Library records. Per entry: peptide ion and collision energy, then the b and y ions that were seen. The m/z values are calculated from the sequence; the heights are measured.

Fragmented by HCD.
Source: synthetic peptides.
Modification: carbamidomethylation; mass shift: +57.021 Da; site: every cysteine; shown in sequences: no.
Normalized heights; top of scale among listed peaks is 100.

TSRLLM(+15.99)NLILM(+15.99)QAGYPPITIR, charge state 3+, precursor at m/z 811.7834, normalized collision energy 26
175.119	12	y(1)+
348.724	26	y(6)++
389.251	10	y(3)+
416.721	5	b(7)++
473.263	12	b(8)++
529.805	11	b(9)++
571.356	3	b(5)+
586.347	12	b(10)++
599.388	10	y(5)+
631.832	4	y(11)++
659.865	10	b(11)++
696.440	100	y(6)+
718.392	5	b(6)+
723.894	10	b(12)++
759.413	29	b(13)++
787.923	10	b(14)++
832.435	5	b(7)+
859.504	15	y(7)+
869.455	8	b(15)++
916.525	92	y(8)+
945.519	16	b(8)+
987.562	29	y(9)+
1058.603	43	b(9)+
1115.621	17	y(10)+
1171.687	26	b(10)+
1262.656	9	y(11)+
1318.722	11	b(11)+
1375.740	8	y(12)+
1737.903	8	b(15)+

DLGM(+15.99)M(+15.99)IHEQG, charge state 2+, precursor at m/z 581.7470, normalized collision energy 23
204.098	6	y(2)+
229.118	53	b(2)+
286.140	16	b(3)+
333.140	4	y(3)+
433.175	13	b(4)+
439.181	11	y(7)++
467.691	100	y(8)++
470.199	39	y(4)+
480.202	4	b(8)++
524.234	16	y(9)++
544.231	33	b(9)++
580.211	11	b(5)+
583.283	15	y(5)+
693.295	10	b(6)+
730.319	26	y(6)+
830.354	6	b(7)+
877.354	13	y(7)+
934.376	89	y(8)+
959.396	5	b(8)+

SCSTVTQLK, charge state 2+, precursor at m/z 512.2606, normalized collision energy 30
147.113	8	y(1)+
248.070	41	b(2)+
260.197	8	y(2)+
335.102	3	b(3)+
388.255	5	y(3)+
468.745	9	y(8)++
489.303	28	y(4)+
535.218	1	b(5)+
588.372	31	y(5)+
689.419	23	y(6)+
776.451	100	y(7)+
936.482	1	y(8)+

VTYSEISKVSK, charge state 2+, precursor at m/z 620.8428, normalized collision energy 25
147.113	13	y(1)+
201.123	41	b(2)+
234.145	24	y(2)+
333.213	5	y(3)+
520.785	100	y(9)++
548.340	22	y(5)+
571.309	56	y(10)++
661.424	18	y(6)+
790.467	14	y(7)+
877.499	50	y(8)+
1007.541	12	b(9)+
1040.562	54	y(9)+
1094.573	6	b(10)+
1141.610	6	y(10)+

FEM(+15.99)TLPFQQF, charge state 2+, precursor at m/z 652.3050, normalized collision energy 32
166.086	100	y(1)+
277.118	43	b(2)+
294.145	16	y(2)+
424.154	37	b(3)+
525.201	22	b(4)+
638.285	32	b(5)+
666.325	45	y(5)+

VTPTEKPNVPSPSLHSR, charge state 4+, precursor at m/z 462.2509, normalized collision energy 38
175.119	12	y(1)+
200.109	14	y(3)++
201.123	34	b(2)+
256.651	3	y(4)++
262.151	18	y(2)+
294.159	1	y(8)+++
300.167	5	y(5)++
348.693	54	y(6)++
392.209	11	y(7)++
399.210	36	y(3)+
440.246	2	y(12)+++
440.735	9	y(8)++
512.294	23	y(4)+
595.817	2	y(11)++
599.326	41	y(5)+
624.335	4	b(12)++
659.865	2	y(12)++
696.379	100	y(6)+
724.386	1	y(13)++
783.411	41	y(7)+
880.464	91	y(8)+
979.532	4	y(9)+
1093.575	3	y(10)+
1190.628	8	y(11)+

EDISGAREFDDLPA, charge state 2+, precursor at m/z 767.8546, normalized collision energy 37
187.108	100	y(2)+
245.077	8	b(2)+
300.192	1	y(3)+
358.161	1	b(3)+
573.251	1	b(6)+
729.353	3	b(7)+
858.395	1	b(8)+
1090.516	1	y(10)+
1120.491	9	b(10)+
1177.548	2	y(11)+
1235.517	68	b(11)+
1348.602	5	b(12)+

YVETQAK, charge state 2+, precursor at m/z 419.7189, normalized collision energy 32
147.113	18	y(1)+
218.150	24	y(2)+
263.139	13	b(2)+
346.208	9	y(3)+
447.256	33	y(4)+
576.299	100	y(5)+
675.367	51	y(6)+

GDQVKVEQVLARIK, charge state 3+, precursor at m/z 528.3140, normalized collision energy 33
147.113	7	y(1)+
173.056	30	b(2)+
208.653	1	y(3)++
244.171	3	y(4)++
260.197	3	y(2)+
264.642	1	b(5)++
300.713	35	y(5)++
301.114	36	b(3)+
314.177	1	b(6)++
350.247	10	y(6)++
378.698	5	b(7)++
400.183	15	b(4)+
414.277	4	y(7)++
416.298	10	y(3)+
442.727	9	b(8)++
478.798	4	y(8)++
487.335	78	y(4)+
492.261	2	b(9)++
592.380	25	y(10)++
600.419	100	y(5)+
627.346	9	b(6)+
641.914	21	y(11)++
662.373	4	b(12)++
699.488	28	y(6)+
705.943	8	y(12)++
718.915	1	b(13)++
756.389	13	b(7)+
763.457	1	y(13)++
827.546	6	y(7)+
884.447	19	b(8)+
956.589	5	y(8)+
983.516	6	b(9)+
1055.657	4	y(9)+
1183.752	1	y(10)+